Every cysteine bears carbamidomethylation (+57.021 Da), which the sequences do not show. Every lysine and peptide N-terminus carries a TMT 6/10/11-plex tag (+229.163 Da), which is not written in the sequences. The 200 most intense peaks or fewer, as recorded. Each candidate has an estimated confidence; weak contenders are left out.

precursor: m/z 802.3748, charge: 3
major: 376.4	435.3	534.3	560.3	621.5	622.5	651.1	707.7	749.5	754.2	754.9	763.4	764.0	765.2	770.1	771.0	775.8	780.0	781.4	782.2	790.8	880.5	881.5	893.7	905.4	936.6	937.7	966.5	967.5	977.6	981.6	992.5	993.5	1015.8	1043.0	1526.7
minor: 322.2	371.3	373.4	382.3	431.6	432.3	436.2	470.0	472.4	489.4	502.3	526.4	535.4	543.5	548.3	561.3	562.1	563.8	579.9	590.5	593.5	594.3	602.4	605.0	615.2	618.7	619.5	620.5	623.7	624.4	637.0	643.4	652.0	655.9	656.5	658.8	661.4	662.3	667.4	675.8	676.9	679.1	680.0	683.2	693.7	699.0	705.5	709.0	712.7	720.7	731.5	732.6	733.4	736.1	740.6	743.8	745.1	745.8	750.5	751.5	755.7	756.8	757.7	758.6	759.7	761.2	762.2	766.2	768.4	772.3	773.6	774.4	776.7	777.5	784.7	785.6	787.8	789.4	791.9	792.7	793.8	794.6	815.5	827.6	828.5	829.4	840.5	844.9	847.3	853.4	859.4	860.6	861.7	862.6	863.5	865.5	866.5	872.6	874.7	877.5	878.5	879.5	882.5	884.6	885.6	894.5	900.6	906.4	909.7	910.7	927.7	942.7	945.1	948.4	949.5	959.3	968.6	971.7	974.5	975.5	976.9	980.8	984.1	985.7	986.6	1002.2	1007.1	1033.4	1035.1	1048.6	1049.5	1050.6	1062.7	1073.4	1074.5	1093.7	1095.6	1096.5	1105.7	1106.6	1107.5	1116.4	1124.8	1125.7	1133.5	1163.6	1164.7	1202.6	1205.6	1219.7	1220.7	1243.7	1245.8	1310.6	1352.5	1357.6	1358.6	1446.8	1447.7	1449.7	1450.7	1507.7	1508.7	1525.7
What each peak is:
- 435.3: y3
- 534.3: y4
- 621.5: y5
- 865.5: y7
- 966.5: y8
- 1095.6: y9
- 763.4: y13++
- 781.4: b5
- 880.5: b6
- 977.6: b7
- 1048.6: b8
- 1163.6: b9
- 1310.6: b10
- 771.0: b12++
- 936.6: b15++
- 1043.0: b17++
- 1116.4: b18++
- 436.2: y3 isotope
- 535.4: y4 isotope
- 622.5: y5 isotope
- 881.5: b6 isotope
- 1096.5: y9 isotope
ID: ESM[+15.9949]STVPADFETDESVLM[+15.9949]R 99%
Elemental formula: C97[13C]4H162N23[15N]O39S2 | Monoisotopic mass: 2404.0977 Da | Precursor error: +2.0 ppm | Backbone bonds with an ion: 13 of 18 | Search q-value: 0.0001 | Taxon: Homo sapiens | Precursor neutral mass: 2404.103 Da | Order not fixed by the main ion series: E1-T5, D13-E14

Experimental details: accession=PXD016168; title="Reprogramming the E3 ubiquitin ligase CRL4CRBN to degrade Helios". This one is from Homo sapiens. Sample details: run type: fraction series; strain: Jurkat; material: cells; health: T-cell acute lymphoblastic leukemia cell line; time: 4 hours; tmt channels: vehicle (DMSO) x3, ALV1 1 µM, ALV2 1 µM; fraction: 8. Proteins were cut into peptides with trypsin. Which instrument and fragmentation? Orbitrap Fusion Lumos and CID. Expect fragment mass errors of up to 0.5 m/z.